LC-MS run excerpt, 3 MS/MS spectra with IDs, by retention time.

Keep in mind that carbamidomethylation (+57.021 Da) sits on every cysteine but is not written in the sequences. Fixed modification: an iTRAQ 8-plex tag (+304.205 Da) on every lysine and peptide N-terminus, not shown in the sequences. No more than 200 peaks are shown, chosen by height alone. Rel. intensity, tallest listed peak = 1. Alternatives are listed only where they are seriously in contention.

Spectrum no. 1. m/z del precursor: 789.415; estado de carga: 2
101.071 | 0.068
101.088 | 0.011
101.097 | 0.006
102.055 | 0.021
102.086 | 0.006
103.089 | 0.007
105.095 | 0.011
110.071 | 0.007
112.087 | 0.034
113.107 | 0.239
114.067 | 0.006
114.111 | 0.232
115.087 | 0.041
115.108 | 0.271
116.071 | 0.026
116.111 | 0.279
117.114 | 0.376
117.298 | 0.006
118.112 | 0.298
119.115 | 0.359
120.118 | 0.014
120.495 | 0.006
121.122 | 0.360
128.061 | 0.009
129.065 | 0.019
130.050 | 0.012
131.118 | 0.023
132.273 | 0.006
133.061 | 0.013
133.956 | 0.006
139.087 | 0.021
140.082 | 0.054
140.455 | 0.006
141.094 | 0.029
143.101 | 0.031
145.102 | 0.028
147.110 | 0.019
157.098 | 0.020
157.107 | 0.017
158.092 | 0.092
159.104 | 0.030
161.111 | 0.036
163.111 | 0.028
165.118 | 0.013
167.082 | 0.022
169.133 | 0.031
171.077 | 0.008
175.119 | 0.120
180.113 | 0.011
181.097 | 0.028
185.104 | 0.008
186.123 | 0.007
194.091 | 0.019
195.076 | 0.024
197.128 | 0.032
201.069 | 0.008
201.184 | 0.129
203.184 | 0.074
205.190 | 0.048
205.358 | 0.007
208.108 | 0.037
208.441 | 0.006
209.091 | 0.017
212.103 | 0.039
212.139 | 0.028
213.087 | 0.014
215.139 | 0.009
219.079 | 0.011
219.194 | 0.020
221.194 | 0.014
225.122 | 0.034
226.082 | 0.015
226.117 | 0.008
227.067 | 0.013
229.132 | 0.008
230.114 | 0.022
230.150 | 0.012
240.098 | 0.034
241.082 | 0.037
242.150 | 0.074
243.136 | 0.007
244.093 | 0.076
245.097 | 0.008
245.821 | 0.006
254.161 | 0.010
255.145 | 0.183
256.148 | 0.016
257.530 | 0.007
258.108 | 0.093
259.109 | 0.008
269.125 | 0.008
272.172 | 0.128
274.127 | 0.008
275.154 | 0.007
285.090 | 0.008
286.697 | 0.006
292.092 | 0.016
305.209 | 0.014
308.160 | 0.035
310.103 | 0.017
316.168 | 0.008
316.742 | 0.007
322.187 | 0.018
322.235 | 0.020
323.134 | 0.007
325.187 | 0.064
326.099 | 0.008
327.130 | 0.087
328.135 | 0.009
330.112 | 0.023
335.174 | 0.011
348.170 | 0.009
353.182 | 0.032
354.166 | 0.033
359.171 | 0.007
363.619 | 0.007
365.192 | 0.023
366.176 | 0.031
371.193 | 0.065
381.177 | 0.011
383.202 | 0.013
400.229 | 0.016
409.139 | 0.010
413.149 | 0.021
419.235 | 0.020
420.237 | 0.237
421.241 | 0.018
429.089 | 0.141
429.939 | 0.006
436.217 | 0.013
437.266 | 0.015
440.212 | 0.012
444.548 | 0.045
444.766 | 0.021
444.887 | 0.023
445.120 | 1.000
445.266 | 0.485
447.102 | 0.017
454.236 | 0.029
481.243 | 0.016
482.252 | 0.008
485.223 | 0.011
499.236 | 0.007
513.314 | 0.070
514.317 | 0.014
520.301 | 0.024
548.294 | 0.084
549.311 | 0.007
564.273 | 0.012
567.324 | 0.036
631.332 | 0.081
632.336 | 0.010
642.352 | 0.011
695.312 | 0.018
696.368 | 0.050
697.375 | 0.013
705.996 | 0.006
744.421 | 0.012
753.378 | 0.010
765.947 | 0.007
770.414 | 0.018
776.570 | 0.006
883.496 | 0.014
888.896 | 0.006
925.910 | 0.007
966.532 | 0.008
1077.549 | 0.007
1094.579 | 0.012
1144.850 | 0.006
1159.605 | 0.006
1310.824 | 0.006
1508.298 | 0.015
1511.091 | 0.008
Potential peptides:
1) DQM(ox)IQELQPR [0.99]
PTMs: oxidation on M3
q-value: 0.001
Fragment matches: 101.071 -> Q immonium, 102.055 -> E immonium, 112.087 -> R-NH3 immonium, 113.107 -> reporter, 114.111 -> reporter, 115.108 -> reporter, 116.111 -> reporter, 117.114 -> reporter, 118.112 -> reporter, 119.115 -> reporter, 120.118 -> reporter, 121.122 -> reporter, 157.107 -> y1-H2O, 158.092 -> y1-NH3, 175.119 -> y1, 254.161 -> y2-H2O, 255.145 -> y2-NH3, 256.148 -> y2-NH3+i, 272.172 -> y2, 305.209 -> whole tag, 383.202 -> y3-NH3, 400.229 -> y3, 420.237 -> b1, 421.241 -> b1+i, 513.314 -> y4, 514.317 -> y4+i, 520.301 -> a2, 548.294 -> b2, 631.332 -> b3-CH4SO, 632.336 -> b3-CH4SO+i, 642.352 -> y5, 744.421 -> b4-CH4SO, 753.378 -> y6-NH3, 770.414 -> y6, 883.496 -> y7, 966.532 -> y8-CH4SO, 1094.579 -> y9-CH4SO

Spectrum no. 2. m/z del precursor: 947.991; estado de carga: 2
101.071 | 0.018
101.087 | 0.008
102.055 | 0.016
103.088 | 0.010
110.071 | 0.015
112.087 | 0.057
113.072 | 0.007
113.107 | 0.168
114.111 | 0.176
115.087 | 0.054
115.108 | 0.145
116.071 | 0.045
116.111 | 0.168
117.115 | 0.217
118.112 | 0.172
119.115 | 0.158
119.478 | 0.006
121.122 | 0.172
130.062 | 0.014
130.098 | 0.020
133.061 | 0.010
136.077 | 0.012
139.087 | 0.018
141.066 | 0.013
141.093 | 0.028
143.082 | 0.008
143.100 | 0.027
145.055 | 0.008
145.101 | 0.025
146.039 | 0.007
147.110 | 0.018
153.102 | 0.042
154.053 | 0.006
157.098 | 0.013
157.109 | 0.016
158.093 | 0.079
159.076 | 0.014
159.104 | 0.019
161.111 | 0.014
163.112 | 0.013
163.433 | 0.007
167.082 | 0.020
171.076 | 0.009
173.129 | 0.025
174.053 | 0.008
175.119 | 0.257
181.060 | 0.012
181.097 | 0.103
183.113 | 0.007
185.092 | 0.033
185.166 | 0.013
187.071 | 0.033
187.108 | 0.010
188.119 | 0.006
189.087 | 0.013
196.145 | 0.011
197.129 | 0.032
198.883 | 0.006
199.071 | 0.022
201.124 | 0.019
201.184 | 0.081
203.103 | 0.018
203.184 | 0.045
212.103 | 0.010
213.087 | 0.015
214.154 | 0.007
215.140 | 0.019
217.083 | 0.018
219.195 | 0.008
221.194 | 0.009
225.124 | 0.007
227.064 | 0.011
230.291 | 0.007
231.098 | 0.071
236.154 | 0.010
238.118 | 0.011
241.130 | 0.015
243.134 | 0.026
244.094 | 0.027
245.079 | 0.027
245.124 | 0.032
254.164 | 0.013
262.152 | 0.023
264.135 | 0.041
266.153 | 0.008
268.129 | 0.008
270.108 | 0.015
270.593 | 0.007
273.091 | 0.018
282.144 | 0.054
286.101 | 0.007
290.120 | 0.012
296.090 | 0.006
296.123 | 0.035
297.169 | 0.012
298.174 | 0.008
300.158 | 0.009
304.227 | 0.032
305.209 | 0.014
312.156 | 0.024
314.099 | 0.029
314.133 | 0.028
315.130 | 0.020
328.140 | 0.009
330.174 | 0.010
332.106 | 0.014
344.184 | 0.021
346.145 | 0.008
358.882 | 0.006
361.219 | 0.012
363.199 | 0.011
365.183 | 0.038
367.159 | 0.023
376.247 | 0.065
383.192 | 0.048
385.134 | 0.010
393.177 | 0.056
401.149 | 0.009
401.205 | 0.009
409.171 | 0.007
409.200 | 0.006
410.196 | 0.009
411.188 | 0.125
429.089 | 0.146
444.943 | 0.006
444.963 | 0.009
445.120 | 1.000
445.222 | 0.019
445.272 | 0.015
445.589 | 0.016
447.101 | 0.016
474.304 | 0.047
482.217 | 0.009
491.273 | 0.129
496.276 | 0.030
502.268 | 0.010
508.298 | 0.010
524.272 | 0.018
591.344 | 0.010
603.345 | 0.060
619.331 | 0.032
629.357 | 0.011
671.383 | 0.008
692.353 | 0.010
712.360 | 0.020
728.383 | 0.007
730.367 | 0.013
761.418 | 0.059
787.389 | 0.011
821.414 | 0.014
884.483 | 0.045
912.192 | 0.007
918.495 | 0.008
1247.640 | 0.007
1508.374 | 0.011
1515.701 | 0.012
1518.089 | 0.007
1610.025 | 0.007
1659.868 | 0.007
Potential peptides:
1) ADQLADESLESTRR [0.90]
PTMs: only the fixed ones
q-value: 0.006
Fragment matches: 101.071 -> Q immonium, 102.055 -> E immonium, 112.087 -> R-NH3 immonium, 113.107 -> reporter, 114.111 -> reporter, 115.108 -> reporter, 116.111 -> reporter, 117.115 -> reporter, 118.112 -> reporter, 119.115 -> reporter, 121.122 -> reporter, 157.109 -> y1-H2O, 158.093 -> y1-NH3, 175.119 -> y1, 305.209 -> whole tag, 376.247 -> b1, 491.273 -> b2, 502.268 -> y4-NH3, 619.331 -> b3, 761.418 -> y6, 1247.640 -> b9

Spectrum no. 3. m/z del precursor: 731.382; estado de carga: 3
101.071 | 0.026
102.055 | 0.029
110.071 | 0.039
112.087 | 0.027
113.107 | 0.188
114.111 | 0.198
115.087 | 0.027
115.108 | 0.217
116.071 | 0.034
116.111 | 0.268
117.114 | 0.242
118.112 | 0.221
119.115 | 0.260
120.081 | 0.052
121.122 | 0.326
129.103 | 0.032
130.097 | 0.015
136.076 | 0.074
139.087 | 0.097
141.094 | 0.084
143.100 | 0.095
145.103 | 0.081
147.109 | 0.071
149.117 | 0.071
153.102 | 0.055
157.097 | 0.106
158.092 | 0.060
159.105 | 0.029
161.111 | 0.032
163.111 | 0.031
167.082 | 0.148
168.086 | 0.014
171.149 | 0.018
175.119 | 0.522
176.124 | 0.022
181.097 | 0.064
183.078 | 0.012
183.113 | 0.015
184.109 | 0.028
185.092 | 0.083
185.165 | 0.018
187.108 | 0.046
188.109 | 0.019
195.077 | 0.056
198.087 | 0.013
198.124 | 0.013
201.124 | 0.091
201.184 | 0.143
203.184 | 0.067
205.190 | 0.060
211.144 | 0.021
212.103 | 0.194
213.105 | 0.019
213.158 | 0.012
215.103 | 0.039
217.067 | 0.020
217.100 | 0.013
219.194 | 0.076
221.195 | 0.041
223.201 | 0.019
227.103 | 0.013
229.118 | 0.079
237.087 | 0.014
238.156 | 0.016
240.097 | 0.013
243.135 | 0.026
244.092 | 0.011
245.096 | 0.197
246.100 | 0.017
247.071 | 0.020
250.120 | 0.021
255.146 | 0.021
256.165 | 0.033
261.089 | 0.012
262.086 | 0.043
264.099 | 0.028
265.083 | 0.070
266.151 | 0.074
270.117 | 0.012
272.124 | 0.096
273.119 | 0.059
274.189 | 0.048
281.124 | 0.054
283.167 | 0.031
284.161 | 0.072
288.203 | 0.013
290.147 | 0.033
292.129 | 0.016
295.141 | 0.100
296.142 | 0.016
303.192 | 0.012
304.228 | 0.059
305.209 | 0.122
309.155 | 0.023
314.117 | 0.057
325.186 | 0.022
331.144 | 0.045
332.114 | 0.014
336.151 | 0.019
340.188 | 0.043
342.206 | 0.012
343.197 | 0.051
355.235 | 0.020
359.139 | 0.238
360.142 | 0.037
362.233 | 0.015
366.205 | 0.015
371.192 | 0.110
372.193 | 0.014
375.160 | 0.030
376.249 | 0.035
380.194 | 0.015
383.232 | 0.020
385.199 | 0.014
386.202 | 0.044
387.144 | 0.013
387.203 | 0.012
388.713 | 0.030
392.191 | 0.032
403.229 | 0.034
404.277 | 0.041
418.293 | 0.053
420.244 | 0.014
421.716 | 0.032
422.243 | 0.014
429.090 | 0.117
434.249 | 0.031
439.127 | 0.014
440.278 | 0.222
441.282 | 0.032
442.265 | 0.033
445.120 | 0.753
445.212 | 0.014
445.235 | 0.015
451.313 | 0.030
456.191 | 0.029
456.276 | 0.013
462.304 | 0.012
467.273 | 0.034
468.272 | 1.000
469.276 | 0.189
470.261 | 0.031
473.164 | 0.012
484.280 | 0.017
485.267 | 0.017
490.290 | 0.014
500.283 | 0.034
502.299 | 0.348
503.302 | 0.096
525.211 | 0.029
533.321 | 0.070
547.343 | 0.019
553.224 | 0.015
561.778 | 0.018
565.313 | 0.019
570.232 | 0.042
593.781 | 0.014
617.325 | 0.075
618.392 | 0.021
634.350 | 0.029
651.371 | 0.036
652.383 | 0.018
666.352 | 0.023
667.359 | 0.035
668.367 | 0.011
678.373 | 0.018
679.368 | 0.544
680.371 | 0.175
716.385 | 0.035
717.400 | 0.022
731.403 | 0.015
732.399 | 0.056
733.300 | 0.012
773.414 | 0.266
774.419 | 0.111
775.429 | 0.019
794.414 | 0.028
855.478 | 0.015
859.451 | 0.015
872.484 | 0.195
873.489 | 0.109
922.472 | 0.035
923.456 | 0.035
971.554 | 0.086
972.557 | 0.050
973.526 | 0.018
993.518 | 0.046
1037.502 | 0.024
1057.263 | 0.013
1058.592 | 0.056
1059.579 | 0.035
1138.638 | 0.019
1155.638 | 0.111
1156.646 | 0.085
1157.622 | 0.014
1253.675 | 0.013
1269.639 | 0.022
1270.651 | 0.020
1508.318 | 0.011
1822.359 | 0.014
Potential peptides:
1) YPNPM(ox)NPSVVGVDVLDR [0.99]
PTMs: oxidation on M5
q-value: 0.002
Fragment matches: 112.087 -> R-NH3 immonium, 113.107 -> reporter, 114.111 -> reporter, 115.108 -> reporter, 116.111 -> reporter, 117.114 -> reporter, 118.112 -> reporter, 119.115 -> reporter, 121.122 -> reporter, 129.103 -> int(VG-CO), 136.076 -> Y immonium, 157.097 -> int(VG), 158.092 -> y1-NH3, 167.082 -> int(PS-H2O), 168.086 -> int(PS-H2O)+i, 175.119 -> y1, 176.124 -> y1+i, 184.109 -> int(PN-CO), 185.092 -> int(PS), 185.165 -> int(VL-CO), 187.108 -> int(SV), 201.124 -> int(LD-CO), 212.103 -> int(PN), 213.105 -> int(PN)+i, 213.158 -> int(VL), 215.103 -> int(VD), 217.100 -> int(PM(ox)-CO), 229.118 -> int(LD), 245.096 -> int(PM(ox)), 246.100 -> int(PM(ox))+i, 256.165 -> int(VVG), 262.086 -> int(M(ox)N), 266.151 -> int(PSV-H2O), 272.124 -> int(GVD), 273.119 -> y2-NH3, 284.161 -> int(PSV), 290.147 -> y2, 305.209 -> whole tag, 309.155 -> int(PNP), 343.197 -> int(SVVG), 355.235 -> int(VVGV), 359.139 -> int(NPM(ox)), 360.142 -> int(NPM(ox))+i, 371.192 -> int(VGVD), 372.193 -> int(VGVD)+i, 383.232 -> int(PSVV), 386.202 -> y3-NH3, 387.203 -> y3-NH3+i, 403.229 -> y3, 440.278 -> a1, 441.282 -> a1+i, 456.191 -> int(PNPM(ox)), 468.272 -> b1, 469.276 -> b1+i, 484.280 -> y4-H2O, 485.267 -> y4-NH3, 502.299 -> y4, 503.302 -> y4+i, 570.232 -> int(PNPM(ox)N), 617.325 -> y5, 651.371 -> a3, 652.383 -> a3+i, 679.368 -> b3, 680.371 -> b3+i, 716.385 -> y6, 717.400 -> y6+i, 773.414 -> y7, 774.419 -> y7+i, 775.429 -> y7+2i, 859.451 -> b5-CH4SO, 872.484 -> y8, 873.489 -> y8+i, 923.456 -> b5, 971.554 -> y9, 972.557 -> y9+i, 1037.502 -> b6, 1058.592 -> y10, 1059.579 -> y10+i, 1155.638 -> y11, 1156.646 -> y11+i

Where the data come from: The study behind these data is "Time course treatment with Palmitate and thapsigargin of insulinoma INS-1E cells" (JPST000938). The sample was prepared from Rattus rattus. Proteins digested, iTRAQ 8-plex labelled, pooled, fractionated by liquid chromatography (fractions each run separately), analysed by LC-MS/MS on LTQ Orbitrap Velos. Conditions of this sample: material: INS-1E insulinoma cells; strain: INS-1E. Cleavage enzyme: trypsin. Fragmentation by HCD; spectra measured on LTQ Orbitrap Velos.